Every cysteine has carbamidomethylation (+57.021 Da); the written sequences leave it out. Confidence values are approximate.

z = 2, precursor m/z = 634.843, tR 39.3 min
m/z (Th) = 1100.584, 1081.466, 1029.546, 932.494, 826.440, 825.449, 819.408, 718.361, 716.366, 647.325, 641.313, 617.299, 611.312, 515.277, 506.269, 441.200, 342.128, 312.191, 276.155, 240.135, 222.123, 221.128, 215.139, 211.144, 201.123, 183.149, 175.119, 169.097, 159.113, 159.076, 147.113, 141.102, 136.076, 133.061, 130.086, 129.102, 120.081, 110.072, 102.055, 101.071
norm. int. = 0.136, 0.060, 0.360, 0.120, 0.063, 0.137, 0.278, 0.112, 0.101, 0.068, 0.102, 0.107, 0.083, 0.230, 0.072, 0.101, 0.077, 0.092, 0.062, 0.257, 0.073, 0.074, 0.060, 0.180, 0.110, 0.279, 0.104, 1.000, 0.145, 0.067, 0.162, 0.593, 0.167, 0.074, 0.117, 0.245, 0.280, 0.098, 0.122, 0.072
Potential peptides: {"APAPLTAEEIEK": 0.99}
Elemental formula: C56H93N13O20
Calculated mass: 1267.6660 Da
Explained intensity: 71%
Bonds covered: 8 of 11
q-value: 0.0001
Source protein: W2 domain-containing protein (PANT1444_LOCUS10982, A0A7S0EN83)
Location: 20-31
Taxon: Phaeocystis antarctica
Identified fragments: immonium E (102.055), y1-H2O (129.102), y1-NH3 (130.086), a2 (141.102), y1 (147.113), b2 (169.097), PL-CO internal (183.149), PL internal (211.144), LT internal (215.139), b3-H2O (222.123), b3 (240.135), y2 (276.155), PLT internal (312.191), y9-H2O++ (506.269), y9++ (515.277), PLTAEE internal (641.313), y5 (647.325), y6 (718.361), y7 (819.408), y8 (932.494), y9 (1029.546), y10 (1100.584)

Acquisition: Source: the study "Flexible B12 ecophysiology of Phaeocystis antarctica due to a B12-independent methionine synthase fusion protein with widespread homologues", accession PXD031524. The material is from Phaeocystis antarctica. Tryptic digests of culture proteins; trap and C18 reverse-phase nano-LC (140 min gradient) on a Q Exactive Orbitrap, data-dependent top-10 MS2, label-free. Digestion enzyme: trypsin. Run on Q Exactive.